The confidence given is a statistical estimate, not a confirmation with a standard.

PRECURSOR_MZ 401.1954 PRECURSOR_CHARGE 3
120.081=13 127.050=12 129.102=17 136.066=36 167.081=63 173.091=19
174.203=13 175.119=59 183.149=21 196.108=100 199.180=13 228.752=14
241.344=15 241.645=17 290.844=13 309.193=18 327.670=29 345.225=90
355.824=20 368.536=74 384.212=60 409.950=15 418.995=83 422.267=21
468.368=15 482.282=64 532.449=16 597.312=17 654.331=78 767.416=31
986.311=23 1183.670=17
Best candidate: GS(+79.97)PLLGDHAVR (prob. 99%)
Modified residues: phosphorylation on S2; Formula: C48H81N16O18P; Cleavages seen: 6 of 10; Species: Homo sapiens; Order taken from the database: G1-L4, A9-V10
Marked peaks: 127.050 b(2)-98 | 175.119 y(1) | 241.645 y(4)^2 | 327.670 y(6)^2 | 345.225 y(3) | 368.536 precursor-98^3 | 384.212 y(7)^2 | 482.282 y(4) | 597.312 y(5) | 654.331 y(6) | 767.416 y(7)

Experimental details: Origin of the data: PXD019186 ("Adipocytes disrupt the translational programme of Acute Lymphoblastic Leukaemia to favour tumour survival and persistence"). The material is from Homo sapiens. Experimental condition: strain: Nalm-6; material: leukaemia cells isolated from co-culture; health: acute lymphoblastic leukaemia; medium: RPMI 1640 with 10% FBS; extract: phosphopeptides (TiO2 enrichment). Proteolysis was carried out with trypsin. Spectra were acquired on Q Exactive.